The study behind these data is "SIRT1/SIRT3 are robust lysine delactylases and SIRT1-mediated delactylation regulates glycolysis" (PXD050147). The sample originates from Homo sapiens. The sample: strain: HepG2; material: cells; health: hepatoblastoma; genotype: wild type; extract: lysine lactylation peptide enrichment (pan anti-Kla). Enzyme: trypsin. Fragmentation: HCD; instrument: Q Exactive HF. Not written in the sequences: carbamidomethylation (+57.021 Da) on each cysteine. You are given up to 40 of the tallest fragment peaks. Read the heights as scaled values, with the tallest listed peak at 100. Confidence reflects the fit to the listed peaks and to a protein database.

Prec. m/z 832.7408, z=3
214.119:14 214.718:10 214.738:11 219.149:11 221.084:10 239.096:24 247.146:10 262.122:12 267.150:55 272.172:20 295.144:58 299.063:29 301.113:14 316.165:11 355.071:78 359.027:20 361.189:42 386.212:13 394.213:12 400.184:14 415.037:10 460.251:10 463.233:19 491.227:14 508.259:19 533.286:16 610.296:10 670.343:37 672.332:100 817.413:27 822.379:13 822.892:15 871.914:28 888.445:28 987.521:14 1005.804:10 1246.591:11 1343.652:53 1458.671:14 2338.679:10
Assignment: FFVNFVVGQDPGSDVAFHFNPR (99%)
Modifications: none
Theoretical neutral mass: 2495.2022 Da
Share of listed intensity explained: 69%
Assignments: 672.332 [y12^2], 295.144 [b2], 267.150 [y4^2], 1343.652 [y12], 361.189 [internal-FVN], 670.343 [y5], 888.445 [y7], 871.914 [y16^2], 817.413 [y6], 272.172 [y2], 508.259 [b4], 533.286 [y4], 400.184 [internal-VGQD], 987.521 [y8], 301.113 [internal-GQD], 1458.671 [y13], 214.119 [internal-VN], 491.227 [b4-NH3], 822.379 [y15^2], 386.212 [y3], 394.213 [b3], 219.149 [internal-FV-CO], 1246.591 [y11], 247.146 [internal-FV]